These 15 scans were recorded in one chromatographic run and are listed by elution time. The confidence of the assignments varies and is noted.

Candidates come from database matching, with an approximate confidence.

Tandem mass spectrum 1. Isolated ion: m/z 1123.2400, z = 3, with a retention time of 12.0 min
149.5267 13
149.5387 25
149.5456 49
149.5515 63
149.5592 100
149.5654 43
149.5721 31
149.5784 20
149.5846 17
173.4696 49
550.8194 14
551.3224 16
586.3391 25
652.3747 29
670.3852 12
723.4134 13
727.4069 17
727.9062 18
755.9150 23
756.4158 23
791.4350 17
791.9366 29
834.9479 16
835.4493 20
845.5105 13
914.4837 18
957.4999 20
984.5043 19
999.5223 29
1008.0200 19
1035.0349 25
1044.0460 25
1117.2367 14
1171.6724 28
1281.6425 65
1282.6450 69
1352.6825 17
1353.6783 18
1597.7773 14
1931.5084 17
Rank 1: [+229.1629]-EEK[+229.1629]PASAPANGASTGSTAPAESSSAPSPVPR as its M+1 isotope (prob. 0.99)
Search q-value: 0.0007
Precursor neutral mass: 3366.698 Da (M+1 peak)
What each peak is:
ion	m/z
b6++	550.8194
b6++ isotope	551.3224
b7++	586.3391
y6	652.3747
b9++	670.3852
y7	723.4134
b10++	727.4069
b10++ isotope	727.9062
b11++	755.9150
b11++ isotope	756.4158
b12++	791.4350
b12++ isotope	791.9366
b13++	834.9479
b13++ isotope	835.4493
b3	845.5105
b16++	957.4999
y10	984.5043
b17++	1008.0200
b18-NH3++	1035.0349
prec-NH3+++	1117.2367
b7	1171.6724
y13	1281.6425
y13 isotope	1282.6450
y14	1352.6825
y14 isotope	1353.6783
y17	1597.7773

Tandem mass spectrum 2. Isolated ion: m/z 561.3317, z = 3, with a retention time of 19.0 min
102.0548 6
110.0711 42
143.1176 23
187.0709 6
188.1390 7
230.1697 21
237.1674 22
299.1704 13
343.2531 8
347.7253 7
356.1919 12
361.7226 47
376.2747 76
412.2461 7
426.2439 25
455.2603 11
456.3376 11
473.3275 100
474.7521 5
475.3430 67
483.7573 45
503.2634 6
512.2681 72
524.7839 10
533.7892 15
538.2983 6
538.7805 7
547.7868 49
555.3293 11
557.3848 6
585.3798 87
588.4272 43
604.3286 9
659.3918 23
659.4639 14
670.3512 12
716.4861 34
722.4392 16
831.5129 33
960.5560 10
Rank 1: [+229.1629]-ILEHEN[+0.9840]GALVK[+229.1629] (prob. 0.99)
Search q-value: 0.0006
Precursor neutral mass: 1680.973 Da
What each peak is:
ion	m/z
Imm-E	102.0548
Imm-H	110.0711
tag ion	230.1697
b1	343.2531
b4++	361.7226
y1	376.2747
b5++	426.2439
b2	456.3376
b6-H2O++	474.7521
y2	475.3430
b6++	483.7573
b7-H2O++	503.2634
b7++	512.2681
b8-H2O++	538.7805
b8++	547.7868
prec-H2O+++	555.3293
a3	557.3848
b3	585.3798
y3	588.4272
b9++	604.3286
y4	659.4639
y5	716.4861
b4	722.4392
y6	831.5129
y7	960.5560

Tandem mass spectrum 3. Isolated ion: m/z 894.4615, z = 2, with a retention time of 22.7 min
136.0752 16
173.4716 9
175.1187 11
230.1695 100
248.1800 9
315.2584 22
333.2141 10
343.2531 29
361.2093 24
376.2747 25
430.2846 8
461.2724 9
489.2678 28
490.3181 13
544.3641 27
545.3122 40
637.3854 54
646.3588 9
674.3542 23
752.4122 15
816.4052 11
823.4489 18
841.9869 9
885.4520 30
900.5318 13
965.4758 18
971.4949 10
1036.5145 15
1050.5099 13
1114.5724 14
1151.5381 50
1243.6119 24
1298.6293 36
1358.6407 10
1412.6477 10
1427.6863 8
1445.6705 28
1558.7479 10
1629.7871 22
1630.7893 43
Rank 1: none found
Precursor neutral mass: 1786.908 Da

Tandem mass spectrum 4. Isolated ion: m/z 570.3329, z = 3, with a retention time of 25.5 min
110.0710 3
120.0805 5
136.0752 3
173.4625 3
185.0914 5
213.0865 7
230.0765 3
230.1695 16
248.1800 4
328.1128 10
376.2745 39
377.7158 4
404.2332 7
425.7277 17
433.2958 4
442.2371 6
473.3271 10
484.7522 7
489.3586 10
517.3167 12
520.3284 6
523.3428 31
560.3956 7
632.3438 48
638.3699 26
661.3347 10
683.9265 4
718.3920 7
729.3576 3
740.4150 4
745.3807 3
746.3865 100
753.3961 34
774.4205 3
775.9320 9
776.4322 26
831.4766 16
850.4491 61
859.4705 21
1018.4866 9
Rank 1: [+229.1629]-ILQIEEEQVK[+229.1629] with a sodium ion in place of a proton (+21.982 Da); the site is not settled (prob. 0.25); or other (prob. 0.75)
Precursor neutral mass: 1707.977 Da
What each peak is:
ion	m/z
tag ion	230.1695
y1	376.2745
y4++	377.7158
y5++	442.2371

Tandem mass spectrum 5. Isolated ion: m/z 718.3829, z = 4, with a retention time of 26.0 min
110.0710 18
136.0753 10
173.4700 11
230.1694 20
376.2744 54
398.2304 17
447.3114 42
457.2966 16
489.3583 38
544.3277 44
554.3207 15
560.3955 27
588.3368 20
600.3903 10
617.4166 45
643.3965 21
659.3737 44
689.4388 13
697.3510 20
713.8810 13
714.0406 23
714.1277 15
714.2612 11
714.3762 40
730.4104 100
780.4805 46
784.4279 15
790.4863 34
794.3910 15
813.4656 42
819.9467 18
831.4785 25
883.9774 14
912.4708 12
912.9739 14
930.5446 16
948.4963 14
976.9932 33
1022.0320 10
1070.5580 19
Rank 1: [+229.1629]-GTGVVTSVPSDSPDDYATVTELAK[+229.1629] as its M+3 isotope (prob. 0.90)
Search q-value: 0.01
Precursor neutral mass: 2869.502 Da (M+3 peak)
What each peak is:
ion	m/z
Imm-Y	136.0753
tag ion	230.1694
y1	376.2744
y2	447.3114
b4	544.3277
y3	560.3955
b5	643.3965
y4	689.4388
y5	790.4863
b7-H2O	813.4656
b7	831.4785
b8	930.5446

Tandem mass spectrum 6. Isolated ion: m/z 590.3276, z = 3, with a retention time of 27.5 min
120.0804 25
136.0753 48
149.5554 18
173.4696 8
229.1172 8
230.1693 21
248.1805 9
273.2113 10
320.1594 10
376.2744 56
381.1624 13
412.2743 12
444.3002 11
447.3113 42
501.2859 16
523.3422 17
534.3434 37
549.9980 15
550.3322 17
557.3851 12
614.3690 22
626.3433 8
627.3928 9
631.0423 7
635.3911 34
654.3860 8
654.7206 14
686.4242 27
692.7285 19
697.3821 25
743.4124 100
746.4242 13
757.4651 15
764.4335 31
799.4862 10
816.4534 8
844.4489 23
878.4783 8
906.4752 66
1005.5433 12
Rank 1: [+229.1629]-N[+0.9840]GVLEYVETSAK[+229.1629] (prob. 0.95)
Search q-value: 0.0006
Precursor neutral mass: 1767.961 Da
What each peak is:
ion	m/z
Imm-Y	136.0753
int VE	229.1172
tag ion	230.1693
y1	376.2744
y2	447.3113
b3	501.2859
y3	534.3434
b4	614.3690
y4	635.3911
b5	743.4124
y5-H2O	746.4242
y5	764.4335
a6	878.4783
b6	906.4752
b7	1005.5433

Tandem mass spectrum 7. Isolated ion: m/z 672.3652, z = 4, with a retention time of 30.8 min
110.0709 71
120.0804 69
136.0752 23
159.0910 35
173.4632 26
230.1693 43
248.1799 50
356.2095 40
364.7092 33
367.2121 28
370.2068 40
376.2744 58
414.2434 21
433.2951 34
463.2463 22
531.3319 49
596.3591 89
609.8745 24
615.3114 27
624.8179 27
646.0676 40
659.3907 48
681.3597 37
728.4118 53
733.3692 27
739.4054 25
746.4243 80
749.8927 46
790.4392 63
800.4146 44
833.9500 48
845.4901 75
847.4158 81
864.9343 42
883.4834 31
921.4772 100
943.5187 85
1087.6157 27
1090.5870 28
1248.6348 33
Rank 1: no confident match
Precursor neutral mass: 2685.432 Da

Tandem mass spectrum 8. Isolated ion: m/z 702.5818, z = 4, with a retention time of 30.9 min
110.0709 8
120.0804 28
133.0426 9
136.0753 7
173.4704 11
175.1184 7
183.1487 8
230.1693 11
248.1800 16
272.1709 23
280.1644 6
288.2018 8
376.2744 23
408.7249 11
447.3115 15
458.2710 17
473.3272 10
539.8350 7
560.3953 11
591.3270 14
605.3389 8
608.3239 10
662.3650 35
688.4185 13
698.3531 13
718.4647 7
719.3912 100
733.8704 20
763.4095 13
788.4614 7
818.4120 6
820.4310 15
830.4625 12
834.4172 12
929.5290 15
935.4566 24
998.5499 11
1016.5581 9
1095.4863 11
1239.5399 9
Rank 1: [+229.1629]-FVDAGPISFGSTC[+57.0215]GSC[+57.0215]N[+0.9840]GTGFSVPR (prob. 0.90)
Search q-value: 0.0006
Precursor neutral mass: 2806.298 Da
What each peak is:
ion	m/z
Imm-F	120.0804
Imm-C(cam)	133.0426
y1	175.1184
tag ion	230.1693
y2	272.1709
y4	458.2710
b3	591.3270
y5	605.3389
b4	662.3650
b5	719.3912
y7	763.4095
y8	820.4310
b7	929.5290
y9	935.4566
b8-H2O	998.5499
b8	1016.5581
y10	1095.4863
y12	1239.5399

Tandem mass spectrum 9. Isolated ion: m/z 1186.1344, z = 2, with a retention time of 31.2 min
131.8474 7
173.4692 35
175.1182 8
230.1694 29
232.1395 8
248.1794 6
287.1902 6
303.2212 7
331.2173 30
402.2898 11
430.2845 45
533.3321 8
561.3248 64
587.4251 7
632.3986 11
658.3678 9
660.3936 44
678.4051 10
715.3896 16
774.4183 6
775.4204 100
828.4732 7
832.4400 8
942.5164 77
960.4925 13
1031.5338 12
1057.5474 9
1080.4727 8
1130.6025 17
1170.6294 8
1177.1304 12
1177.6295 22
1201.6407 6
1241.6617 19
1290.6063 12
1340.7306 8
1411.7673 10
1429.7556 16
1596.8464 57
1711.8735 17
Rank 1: [+229.1629]-TVMVN[+0.9840]GQAVALDNLGPMVVGR (prob. 0.95)
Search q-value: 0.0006
Precursor neutral mass: 2370.254 Da
What each peak is:
ion	m/z
y1	175.1182
tag ion	230.1694
y2	232.1395
a1	303.2212
b1	331.2173
a2	402.2898
b2	430.2845
a3	533.3321
b3	561.3248
a4	632.3986
y6	658.3678
b4	660.3936
y7	715.3896
b5	775.4204
y8	828.4732
b6	832.4400
y9	942.5164
b7	960.4925
b8	1031.5338
y10	1057.5474
b9	1130.6025
y11	1170.6294
prec-H2O++	1177.1304
prec-NH3++	1177.6295
b10	1201.6407
y12	1241.6617
y13	1340.7306
y14	1411.7673
b12	1429.7556
y16	1596.8464
y17	1711.8735

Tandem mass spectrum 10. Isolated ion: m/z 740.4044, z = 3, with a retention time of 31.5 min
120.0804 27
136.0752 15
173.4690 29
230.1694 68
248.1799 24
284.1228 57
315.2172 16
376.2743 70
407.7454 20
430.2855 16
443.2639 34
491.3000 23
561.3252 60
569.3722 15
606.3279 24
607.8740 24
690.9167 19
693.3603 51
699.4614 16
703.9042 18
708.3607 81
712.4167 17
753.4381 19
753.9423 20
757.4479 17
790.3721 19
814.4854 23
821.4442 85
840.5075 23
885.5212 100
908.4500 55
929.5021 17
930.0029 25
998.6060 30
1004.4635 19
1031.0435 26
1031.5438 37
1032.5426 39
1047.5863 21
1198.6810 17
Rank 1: [+229.1629]-MWQDVDEQIQALK[+229.1629]R as its M+1 isotope (prob. 0.35); or other (prob. 0.65)
Precursor neutral mass: 2218.191 Da (M+1 peak)
What each peak is:
ion	m/z
tag ion	230.1694
y8++	607.8740
y4-NH3	699.4614
b4	790.3721
y13++	929.5021
y13++ isotope	930.0029
b6	1004.4635

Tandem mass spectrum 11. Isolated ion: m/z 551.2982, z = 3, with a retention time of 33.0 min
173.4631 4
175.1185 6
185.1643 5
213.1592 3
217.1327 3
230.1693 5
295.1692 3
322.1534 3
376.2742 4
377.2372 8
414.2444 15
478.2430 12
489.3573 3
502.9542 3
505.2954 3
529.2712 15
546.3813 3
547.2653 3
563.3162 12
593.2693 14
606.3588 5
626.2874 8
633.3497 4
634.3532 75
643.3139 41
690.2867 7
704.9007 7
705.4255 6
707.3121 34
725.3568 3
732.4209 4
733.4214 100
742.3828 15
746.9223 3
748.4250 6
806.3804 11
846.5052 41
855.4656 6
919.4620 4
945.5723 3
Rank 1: [+229.1629]-FWAVLVNN[+0.9840]GVM[+15.9949]R (prob. 0.99)
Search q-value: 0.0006
Precursor neutral mass: 1650.873 Da
What each peak is:
ion	m/z
y1	175.1185
int VL-CO	185.1643
int VL	213.1592
tag ion	230.1693
y2	322.1534
b1	377.2372
y4-CH4SO	414.2444
y4	478.2430
y5-CH4SO	529.2712
b2	563.3162
y5	593.2693
a3	606.3588
b3	634.3532
y6-CH4SO	643.3139
y6-NH3	690.2867
a4	705.4255
y6	707.3121
b4	733.4214
y7-CH4SO	742.3828
y7	806.3804
b5	846.5052
y8-CH4SO	855.4656
y8	919.4620
b6	945.5723

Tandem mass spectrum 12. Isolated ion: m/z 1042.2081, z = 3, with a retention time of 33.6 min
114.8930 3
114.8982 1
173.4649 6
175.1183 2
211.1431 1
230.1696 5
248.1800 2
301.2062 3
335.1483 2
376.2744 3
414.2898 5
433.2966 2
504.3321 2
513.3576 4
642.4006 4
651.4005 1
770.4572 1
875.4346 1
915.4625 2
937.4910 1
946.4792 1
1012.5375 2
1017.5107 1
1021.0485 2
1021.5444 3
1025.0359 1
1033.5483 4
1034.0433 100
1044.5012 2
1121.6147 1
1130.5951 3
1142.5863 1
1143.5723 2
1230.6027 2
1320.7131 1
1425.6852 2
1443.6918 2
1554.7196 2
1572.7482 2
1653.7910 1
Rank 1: [+229.1629]-VEGN[+0.9840]EGVEVSPLLSYGGEGLEQFAGK[+229.1629] (prob. 0.85); or other (prob. 0.15)
Precursor neutral mass: 3123.602 Da
What each peak is:
ion	m/z
tag ion	230.1696
y1	376.2744
y2	433.2966
y3	504.3321
y4	651.4005
b7	915.4625
b8	1044.5012
b9	1143.5723
b10	1230.6027

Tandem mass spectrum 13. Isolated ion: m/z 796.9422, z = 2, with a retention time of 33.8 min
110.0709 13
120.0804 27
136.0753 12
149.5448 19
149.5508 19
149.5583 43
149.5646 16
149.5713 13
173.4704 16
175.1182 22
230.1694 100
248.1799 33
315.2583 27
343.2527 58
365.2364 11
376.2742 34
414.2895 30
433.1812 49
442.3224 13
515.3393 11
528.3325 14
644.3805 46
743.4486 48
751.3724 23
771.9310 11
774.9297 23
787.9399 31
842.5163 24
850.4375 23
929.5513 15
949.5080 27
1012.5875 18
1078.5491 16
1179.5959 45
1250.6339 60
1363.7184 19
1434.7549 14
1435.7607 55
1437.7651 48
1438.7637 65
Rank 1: [+229.1629]-LATEVVSTLW[+31.9898]GR (prob. 0.85); or other (prob. 0.15)
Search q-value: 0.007
Precursor neutral mass: 1591.870 Da
What each peak is:
ion	m/z
y1	175.1182
tag ion	230.1694
a1	315.2583
b1	343.2527
b2	414.2895
y3-NH3	433.1812
b3	515.3393
b4	644.3805
b5	743.4486
y6	751.3724
prec-H2O++	787.9399
b6	842.5163
y7	850.4375
b7	929.5513
y8	949.5080
b8-H2O	1012.5875
y9	1078.5491
y10	1179.5959
y11	1250.6339

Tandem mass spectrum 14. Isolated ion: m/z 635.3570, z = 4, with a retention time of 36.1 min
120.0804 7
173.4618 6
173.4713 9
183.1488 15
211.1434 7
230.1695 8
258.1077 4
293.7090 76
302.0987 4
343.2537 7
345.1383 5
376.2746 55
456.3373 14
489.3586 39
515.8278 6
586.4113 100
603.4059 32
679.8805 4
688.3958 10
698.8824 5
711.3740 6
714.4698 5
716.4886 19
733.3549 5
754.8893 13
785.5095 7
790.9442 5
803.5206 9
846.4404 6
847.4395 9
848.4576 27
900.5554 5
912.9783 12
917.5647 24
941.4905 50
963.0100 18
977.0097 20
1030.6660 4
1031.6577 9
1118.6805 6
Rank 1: [+229.1629]-LIFLSNLSQELADEGAPLK[+229.1629] with a sodium ion in place of a proton (+21.982 Da); the site is not settled (prob. 0.90)
Precursor neutral mass: 2537.399 Da
What each peak is:
ion	m/z
Imm-F	120.0804
int PL-CO	183.1488
int PL	211.1434
tag ion	230.1695
int EGA	258.1077
y3++	293.7090
int DEG	302.0987
b1	343.2537
y1	376.2746
b2	456.3373
y2	489.3586
y3	586.4113
b3	603.4059
y11++	711.3740
y5	714.4698
b4	716.4886
y12++	754.8893
b5-H2O	785.5095
b5	803.5206
b6	917.5647

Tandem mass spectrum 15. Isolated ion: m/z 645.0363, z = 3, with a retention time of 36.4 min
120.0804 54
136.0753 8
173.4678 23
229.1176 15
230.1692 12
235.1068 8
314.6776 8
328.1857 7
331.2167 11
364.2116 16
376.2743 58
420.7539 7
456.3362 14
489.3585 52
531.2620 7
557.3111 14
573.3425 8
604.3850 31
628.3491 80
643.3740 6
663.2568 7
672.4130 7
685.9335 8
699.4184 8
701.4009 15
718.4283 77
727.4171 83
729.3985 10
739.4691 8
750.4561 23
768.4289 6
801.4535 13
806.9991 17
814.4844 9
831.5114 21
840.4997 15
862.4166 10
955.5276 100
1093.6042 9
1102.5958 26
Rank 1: [+229.1629]-TPQ[+0.9840]AVLDFLNDLK[+229.1629] (prob. 0.95)
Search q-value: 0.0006
Precursor neutral mass: 1932.087 Da
What each peak is:
ion	m/z
Imm-F	120.0804
int LD	229.1176
tag ion	230.1692
int VLD	328.1857
b1	331.2167
y1	376.2743
y2	489.3585
b3	557.3111
y3	604.3850
b4	628.3491
a5	699.4184
y4-NH3	701.4009
y4	718.4283
b5	727.4171
y5-NH3	814.4844
y5	831.5114
b6	840.4997
b7	955.5276
y7	1093.6042
b8	1102.5958

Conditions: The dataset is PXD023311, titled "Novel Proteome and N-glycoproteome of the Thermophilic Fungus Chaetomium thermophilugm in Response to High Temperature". Sample origin: Thermochaetoides thermophila. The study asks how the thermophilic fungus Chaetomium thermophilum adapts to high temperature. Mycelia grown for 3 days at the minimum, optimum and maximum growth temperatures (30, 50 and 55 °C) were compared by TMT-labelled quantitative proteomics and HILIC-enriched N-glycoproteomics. The sample: strain: CGMCC 3.17990; material: mycelium; medium: CCM medium; time: 3 days growth; temperature: 30, 50 and 55 °C mixed in one TMT set; fraction: 10. For digestion, trypsin was used. Precursors were fragmented using HCD; instrument: Q Exactive Plus.